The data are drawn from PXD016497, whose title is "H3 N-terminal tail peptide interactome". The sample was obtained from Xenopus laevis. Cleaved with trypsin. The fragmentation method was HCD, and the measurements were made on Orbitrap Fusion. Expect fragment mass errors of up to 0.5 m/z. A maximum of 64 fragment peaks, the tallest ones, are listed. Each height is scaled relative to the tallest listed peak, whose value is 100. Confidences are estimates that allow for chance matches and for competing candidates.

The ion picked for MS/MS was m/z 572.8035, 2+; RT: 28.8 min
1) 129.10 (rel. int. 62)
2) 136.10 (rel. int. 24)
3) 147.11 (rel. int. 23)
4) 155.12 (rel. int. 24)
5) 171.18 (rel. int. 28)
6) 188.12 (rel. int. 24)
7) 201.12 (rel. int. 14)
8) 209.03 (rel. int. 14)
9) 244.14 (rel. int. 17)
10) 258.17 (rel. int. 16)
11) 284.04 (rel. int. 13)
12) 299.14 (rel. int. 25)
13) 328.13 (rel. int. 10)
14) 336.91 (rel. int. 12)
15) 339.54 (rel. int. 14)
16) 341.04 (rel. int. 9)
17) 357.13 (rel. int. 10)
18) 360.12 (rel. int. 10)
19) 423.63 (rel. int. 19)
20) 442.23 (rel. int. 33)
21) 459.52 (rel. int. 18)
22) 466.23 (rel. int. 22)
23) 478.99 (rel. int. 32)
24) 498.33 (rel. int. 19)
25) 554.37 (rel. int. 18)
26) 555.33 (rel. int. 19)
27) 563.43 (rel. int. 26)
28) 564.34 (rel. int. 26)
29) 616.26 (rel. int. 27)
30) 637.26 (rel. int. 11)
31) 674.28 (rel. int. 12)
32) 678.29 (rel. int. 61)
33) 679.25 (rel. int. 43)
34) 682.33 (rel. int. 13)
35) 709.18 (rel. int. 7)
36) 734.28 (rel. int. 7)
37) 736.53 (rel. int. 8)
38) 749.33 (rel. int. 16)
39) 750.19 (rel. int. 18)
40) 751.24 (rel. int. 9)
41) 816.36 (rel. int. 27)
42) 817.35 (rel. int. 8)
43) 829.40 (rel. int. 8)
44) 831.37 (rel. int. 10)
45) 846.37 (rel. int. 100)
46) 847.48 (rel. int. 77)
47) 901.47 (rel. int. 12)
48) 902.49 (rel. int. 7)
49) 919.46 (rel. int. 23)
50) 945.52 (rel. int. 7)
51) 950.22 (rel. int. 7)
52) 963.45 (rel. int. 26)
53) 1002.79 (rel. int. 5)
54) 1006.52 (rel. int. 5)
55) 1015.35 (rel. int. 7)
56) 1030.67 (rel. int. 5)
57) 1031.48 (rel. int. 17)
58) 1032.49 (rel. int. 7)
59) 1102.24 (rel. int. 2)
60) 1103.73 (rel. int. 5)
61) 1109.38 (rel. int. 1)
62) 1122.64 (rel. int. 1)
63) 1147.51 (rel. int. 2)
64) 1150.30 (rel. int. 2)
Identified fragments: 846.37 is y8 | 129.10 is y1-H2O | 678.29 is y6 | 171.18 is b2 | 299.14 is b3 | 147.11 is y1 | 466.23 is y4 | 423.63 is y8(2+) | 1031.48 is y10 | 749.33 is y7 | 201.12 is y2-NH3 | 829.40 is y8-NH3 | 1032.49 is y10 13C
Ranking: {"IGQPAPDFTAK": "99%"}
Modifications: none; Chemical formula: C52H81N13O16; Intensity explained: 34%; Bond coverage: 7 of 10; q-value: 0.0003; Protein's organism: Xenopus laevis; Measured neutral mass: 1143.592 Da; Order taken from the database: P6-D7, F8-A10